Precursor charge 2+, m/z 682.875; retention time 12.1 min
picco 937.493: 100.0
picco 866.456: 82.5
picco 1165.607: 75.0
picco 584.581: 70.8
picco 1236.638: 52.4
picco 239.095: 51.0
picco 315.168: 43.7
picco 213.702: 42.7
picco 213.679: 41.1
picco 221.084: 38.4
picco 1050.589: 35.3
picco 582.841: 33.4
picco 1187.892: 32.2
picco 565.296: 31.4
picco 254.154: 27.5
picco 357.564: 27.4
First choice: KADIATSK(lac)TTTR
Match confidence: 35%
Ion assignments:
- y8, 937.493
- y7, 866.456
- y10, 1165.607
- y11, 1236.638
- b3, 315.168
- y9, 1050.589

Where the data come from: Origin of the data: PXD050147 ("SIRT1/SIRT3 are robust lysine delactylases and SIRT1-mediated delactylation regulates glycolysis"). The sample originates from Homo sapiens. Conditions of this sample: strain: HepG2; material: cells; health: hepatoblastoma; genotype: wild type; extract: lysine lactylation peptide enrichment (pan anti-Kla). The protein sample was treated with trypsin for digestion. Mass spectrometer: Q Exactive HF. Fragmentation method: HCD.